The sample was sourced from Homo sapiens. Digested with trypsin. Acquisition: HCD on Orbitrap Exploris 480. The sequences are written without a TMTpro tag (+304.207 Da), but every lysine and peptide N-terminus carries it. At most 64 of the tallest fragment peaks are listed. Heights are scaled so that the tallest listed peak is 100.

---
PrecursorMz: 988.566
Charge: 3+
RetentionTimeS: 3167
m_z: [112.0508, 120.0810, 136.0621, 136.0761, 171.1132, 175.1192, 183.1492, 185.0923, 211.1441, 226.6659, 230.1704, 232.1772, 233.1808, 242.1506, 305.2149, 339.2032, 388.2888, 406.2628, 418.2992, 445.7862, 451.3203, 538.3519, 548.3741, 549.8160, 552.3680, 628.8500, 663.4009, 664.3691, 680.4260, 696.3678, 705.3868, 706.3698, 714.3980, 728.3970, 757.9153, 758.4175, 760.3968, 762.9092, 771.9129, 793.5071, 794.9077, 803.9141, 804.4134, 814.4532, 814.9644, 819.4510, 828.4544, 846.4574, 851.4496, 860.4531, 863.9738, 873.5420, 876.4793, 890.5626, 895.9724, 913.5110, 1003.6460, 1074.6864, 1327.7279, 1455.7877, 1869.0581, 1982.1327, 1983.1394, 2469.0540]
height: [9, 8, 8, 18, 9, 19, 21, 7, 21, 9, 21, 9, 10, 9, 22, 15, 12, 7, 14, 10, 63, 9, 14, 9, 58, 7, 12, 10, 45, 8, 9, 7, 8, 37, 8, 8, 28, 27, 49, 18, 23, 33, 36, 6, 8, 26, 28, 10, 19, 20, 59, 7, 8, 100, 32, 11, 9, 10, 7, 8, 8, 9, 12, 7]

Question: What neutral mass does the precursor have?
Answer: M = (m/z − 1.00728) × 3 = 2962.676 Da.

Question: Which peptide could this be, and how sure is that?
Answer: IQRM(ox)PSESAAQSLAVALPLQTK
Est. probability: 0.99

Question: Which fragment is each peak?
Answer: {"451.3203": "y1", "552.3680": "y2", "680.4260": "y3", "793.5071": "y4", "890.5626": "y5", "445.7862": "y5^2+", "1003.6460": "y6", "1074.6864": "y7", "418.2992": "b1", "696.3678": "b10^2+", "760.3968": "b11^2+", "803.9141": "b12^2+", "860.4531": "b13^2+", "895.9724": "b14^2+", "663.4009": "y3-NH3", "873.5420": "y5-NH3", "1327.7279": "b10-CH4SO", "1455.7877": "b11-CH4SO", "794.9077": "b12-H2O^2+", "851.4496": "b13-H2O^2+", "171.1132": "int(AV)", "183.1492": "int(LP-CO)", "185.0923": "int(PS)", "211.1441": "int(LP)", "242.1506": "int(LQ)", "339.2032": "int(PLQ)", "305.2149": "whole tag", "804.4134": "b12^2+ 13C"}

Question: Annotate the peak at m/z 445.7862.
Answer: Ion: y5^2+. m/z: 445.7862. Corresponds to the last 5 residues (PLQTK), charge 2+.

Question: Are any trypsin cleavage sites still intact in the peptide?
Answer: Cleavage did not occur after R3; the total is 1.

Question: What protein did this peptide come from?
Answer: Pleiotropic regulator 1 (PLRG1, O43660), residues 114 to 135.